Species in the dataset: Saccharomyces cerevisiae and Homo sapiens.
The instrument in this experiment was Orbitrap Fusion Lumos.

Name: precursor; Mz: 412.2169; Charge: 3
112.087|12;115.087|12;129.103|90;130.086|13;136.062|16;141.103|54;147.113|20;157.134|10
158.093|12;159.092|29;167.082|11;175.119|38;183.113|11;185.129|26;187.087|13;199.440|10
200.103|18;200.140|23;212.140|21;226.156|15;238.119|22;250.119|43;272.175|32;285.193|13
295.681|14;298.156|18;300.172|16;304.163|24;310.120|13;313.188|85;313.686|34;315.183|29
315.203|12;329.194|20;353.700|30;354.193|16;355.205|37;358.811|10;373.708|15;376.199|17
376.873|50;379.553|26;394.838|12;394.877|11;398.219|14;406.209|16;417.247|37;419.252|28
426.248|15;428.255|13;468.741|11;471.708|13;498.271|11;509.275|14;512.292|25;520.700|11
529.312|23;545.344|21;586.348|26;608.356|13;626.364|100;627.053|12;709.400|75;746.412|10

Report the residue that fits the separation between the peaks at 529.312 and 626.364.
The peaks are 97.052 apart, matching proline (P) with residue mass 97.053.

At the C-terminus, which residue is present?
Lysine, K.

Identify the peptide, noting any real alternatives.
LWKT(ph)PPREK (prob. 99%)

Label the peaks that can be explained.
y1 (147.113), y4 (529.312), y5 (626.364), y5^2 (313.686), b2 (300.172), y1-18 (129.103), y1-17 (130.086), y6-98 (709.400), y6-98^2 (355.205), y7-98^2 (419.252), b5-98 (608.356), a2 (272.175), imm. R-17 (112.087), imm. W (159.092)